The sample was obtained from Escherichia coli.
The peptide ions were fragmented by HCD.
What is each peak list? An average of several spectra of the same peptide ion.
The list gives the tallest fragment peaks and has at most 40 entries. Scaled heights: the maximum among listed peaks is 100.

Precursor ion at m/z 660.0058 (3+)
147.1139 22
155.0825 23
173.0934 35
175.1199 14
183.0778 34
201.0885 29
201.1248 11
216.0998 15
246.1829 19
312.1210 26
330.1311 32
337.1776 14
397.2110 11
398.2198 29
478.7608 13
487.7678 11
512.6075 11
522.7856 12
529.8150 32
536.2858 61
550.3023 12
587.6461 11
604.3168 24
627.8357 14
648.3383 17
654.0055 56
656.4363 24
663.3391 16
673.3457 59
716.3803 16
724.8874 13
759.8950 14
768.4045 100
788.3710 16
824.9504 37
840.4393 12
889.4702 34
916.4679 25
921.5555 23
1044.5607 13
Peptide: EAEISQLYKKDHPTYR
Match confidence: 99%
Modifications: none | Molecular formula: C88H136N24O28 | Theoretical neutral mass: 1976.9956 Da | Explained intensity: 71% | Bond coverage: 11 of 15 | Source protein: Tyrosine-protein kinase etk (etk, P38134) | Position in protein: 327-342
Labelled peaks: y12(2+) 768.40, y4 536.29, y5 673.35, precursor-H2O(3+) 654.01, y13(2+) 824.95, a2 173.09, y14(2+) 889.47, b2-H2O 183.08, b3 330.13, b2 201.09, b3-H2O 312.12, y7 916.47, y9(2+) 604.32, y11-NH3(2+) 716.38, y6 788.37, int(SQ) 216.10, y1 175.12, y12-NH3(2+) 759.90, y5(2+) 337.18, y8 1044.56, y11(2+) 724.89, y8(2+) 522.79, y13(3+) 550.30, int(IS) 201.12